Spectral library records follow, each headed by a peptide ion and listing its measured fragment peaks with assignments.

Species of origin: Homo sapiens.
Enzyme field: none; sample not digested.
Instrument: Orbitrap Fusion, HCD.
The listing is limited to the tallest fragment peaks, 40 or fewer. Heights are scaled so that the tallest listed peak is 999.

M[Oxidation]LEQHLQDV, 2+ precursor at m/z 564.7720
84.044   315 (imm. E-H2O);
84.081   261;
86.096   658 (imm. L/I);
101.071   209 (imm. Q);
110.071   999 (imm. H);
118.086   288 (y1);
129.102   272;
169.134   592;
187.108   150;
233.114   633 (y2);
233.132   927 (a2);
249.099   200;
251.151   185 (internal-HL);
261.127   286 (b2);
343.161   181 (y3-H2O);
377.157   206 (internal-EQH-H2O);
379.209   142 (internal-QHL);
390.170   192 (b3);
395.168   264 (internal-EQH);
416.720   169;
448.719   324 (b7(2+));
474.233   224;
490.241   228;
506.232   857 (b8(2+));
508.252   163 (internal-LEQH);
518.234   245;
532.772   441 (precursor-CH4SO(2+));
555.766   224 (precursor-H2O(2+));
556.261   422 (precursor-NH3(2+));
591.289   171 (b5-CH4SO);
611.315   209 (y5);
655.286   208 (b5);
704.371   145 (b6-CH4SO);
732.403   158;
739.374   154 (y6);
751.335   165;
768.370   230 (b6);
868.414   387 (y7);
896.427   631 (b7);
1011.454   142 (b8)
Confidence: 0.99

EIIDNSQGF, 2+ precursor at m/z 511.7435
84.044   271 (imm. E-H2O);
86.096   999 (imm. L/I);
101.071   136 (imm. Q);
102.055   116 (a1);
118.086   152;
120.081   890 (imm. F);
129.066   93;
129.102   137;
136.076   333;
166.086   827 (y1);
177.102   184;
186.124   419;
187.144   134;
197.129   305;
214.119   184;
215.139   529 (a2);
223.108   746 (y2);
225.123   95 (b2-H2O);
229.118   161 (internal-ID);
243.134   208 (b2);
283.140   96;
338.208   141 (b3-H2O);
343.162   87 (internal-IDN);
414.235   95;
427.225   280;
494.721   95;
503.233   127 (precursor-NH3(2+));
585.289   89 (b5);
610.355   100;
645.356   114;
672.321   89 (b6);
691.275   93;
696.367   206;
756.389   93;
783.356   119 (b7-NH3);
800.378   259 (b7);
808.354   216;
840.375   125 (b8-NH3);
853.440   93;
857.399   187 (b8)
Confidence: 0.99

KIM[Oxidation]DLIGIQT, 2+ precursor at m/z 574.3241
84.044   317 (imm. Q-NH3);
84.081   277 (imm. K-NH3);
86.096   948 (imm. L/I);
101.071   331 (imm. Q);
120.065   215 (y1);
129.102   221;
143.118   193 (internal-IG-CO);
171.113   89 (internal-IG);
173.482   67;
174.055   85;
187.144   279;
212.103   90;
213.087   220;
215.139   98;
230.114   474 (y2-H2O);
231.098   287 (y2-NH3);
248.124   452 (y2);
299.172   102 (internal-GIQ);
376.154   201 (internal-IM[Oxidation]D);
400.220   81 (y4-H2O);
418.230   143 (y4);
433.208   65;
450.765   311 (b8(2+));
458.246   74;
489.238   70 (internal-IM[Oxidation]DL);
504.249   83 (b4);
514.795   310 (b9(2+));
565.319   999 (precursor-H2O(2+));
617.333   202 (b5);
702.422   64 (a6);
713.419   111;
714.422   156;
723.440   114 (b7-CH4SO);
730.417   577 (b6);
787.438   704 (b7);
836.524   120 (b8-CH4SO);
872.527   69 (a8);
900.522   909 (b8);
932.490   96;
1028.581   117 (b9)
Confidence: 0.99

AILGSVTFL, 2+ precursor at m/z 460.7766
86.096   999 (imm. L/I);
120.081   981 (imm. F);
132.102   518 (y1);
157.133   541 (a2);
159.113   31;
171.113   50 (internal-LG);
177.087   50;
185.128   315 (b2);
201.123   34 (internal-VT);
221.128   130 (internal-TF-CO);
226.119   44;
240.134   93 (internal-LGS-H2O);
249.123   91 (internal-TF);
258.145   47 (internal-LGS);
270.145   34;
279.170   309 (y2);
298.213   57 (b3);
327.166   62;
339.202   30;
345.177   40 (internal-GSVT);
355.234   29 (b4);
380.218   61 (y3);
386.224   92;
410.240   29;
422.240   28;
440.250   35;
442.266   32 (b5);
474.234   30;
511.288   37;
523.324   58 (b6-H2O);
541.334   41 (b6);
587.318   45;
605.329   37 (y6-H2O);
623.340   29 (y6);
624.371   160 (b7-H2O);
642.382   148 (b7);
736.423   197 (y7);
753.429   75;
771.439   152 (b8-H2O);
789.449   98 (b8)
Confidence: 0.99